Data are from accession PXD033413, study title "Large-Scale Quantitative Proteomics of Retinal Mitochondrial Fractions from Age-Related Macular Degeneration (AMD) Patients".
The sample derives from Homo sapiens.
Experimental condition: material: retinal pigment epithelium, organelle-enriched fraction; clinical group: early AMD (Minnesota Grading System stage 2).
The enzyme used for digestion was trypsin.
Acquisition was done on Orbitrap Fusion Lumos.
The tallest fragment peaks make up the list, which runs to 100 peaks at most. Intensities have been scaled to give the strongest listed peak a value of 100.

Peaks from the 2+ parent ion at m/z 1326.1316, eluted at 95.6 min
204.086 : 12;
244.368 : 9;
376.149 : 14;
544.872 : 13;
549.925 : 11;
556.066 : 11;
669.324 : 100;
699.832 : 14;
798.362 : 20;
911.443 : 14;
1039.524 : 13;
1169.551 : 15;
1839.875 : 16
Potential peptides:
1) IEGGNGNVATQQNSLEQLEPDYFK (prob. 90%)
Mods: none; Formula: C114H175N31O42; Precursor error: -0.9 ppm; Intensity explained: 73%; Bond coverage: 6 of 23; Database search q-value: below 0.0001; Species: Homo sapiens; Order not fixed by the main ion series: I1-A9, T10-Q12, N13-E16, P20-K24
Identified fragments: 669.324 [y5]; 798.362 [y6]; 1839.875 [y15]; 1169.551 [b12]; 911.443 [y7]; 376.149 [internal PDY]; 1039.524 [y8]